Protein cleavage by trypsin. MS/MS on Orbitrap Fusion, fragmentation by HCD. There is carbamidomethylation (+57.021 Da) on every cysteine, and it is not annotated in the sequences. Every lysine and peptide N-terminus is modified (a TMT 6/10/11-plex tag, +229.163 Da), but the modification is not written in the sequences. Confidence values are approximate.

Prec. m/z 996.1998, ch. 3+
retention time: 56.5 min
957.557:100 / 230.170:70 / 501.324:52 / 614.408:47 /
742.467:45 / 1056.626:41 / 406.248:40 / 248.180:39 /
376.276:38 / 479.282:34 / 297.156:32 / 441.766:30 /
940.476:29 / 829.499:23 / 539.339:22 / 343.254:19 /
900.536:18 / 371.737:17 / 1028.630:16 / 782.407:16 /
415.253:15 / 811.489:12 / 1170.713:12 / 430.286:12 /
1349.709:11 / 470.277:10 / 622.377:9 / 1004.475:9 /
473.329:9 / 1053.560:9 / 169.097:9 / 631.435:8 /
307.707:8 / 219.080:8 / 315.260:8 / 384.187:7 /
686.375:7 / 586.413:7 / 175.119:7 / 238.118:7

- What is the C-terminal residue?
  Lysine (K).

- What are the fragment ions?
  y1 +K	376.276
y2 +Y	539.339
y3 +M[Oxidation]	686.375
y6 +GTC	1004.475
b1 +I	343.254
b2 +S	430.286
b3 +A	501.324
b4 +L	614.408
b5 +Q	742.467
b6 +S	829.499
b7 +A	900.536
b8 +G	957.557
b9 +V	1056.626
y3-64	622.377
y4-64	782.407
y6-64	940.476
y7-64	1053.560
y10-64	1349.709
b6-18	811.489
a1	315.260
a3	473.329
a4	586.413
a9	1028.630
internal PA	169.097
internal SM	219.080
internal PAQ	297.156
internal SPAQ	384.187
whole tag	230.170

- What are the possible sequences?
  1. ISALQSAGVIVSMSPAQLGTCM[Oxidation]YK: very high, 99%

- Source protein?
  Succinate--CoA ligase [ADP/GDP-forming] subunit alpha, mitochondrial (Suclg1, P13086), residues 315 to 338.

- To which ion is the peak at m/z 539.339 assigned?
  That's y2 at m/z 539.339, in other words the last 2 residues (YK), charge 1+.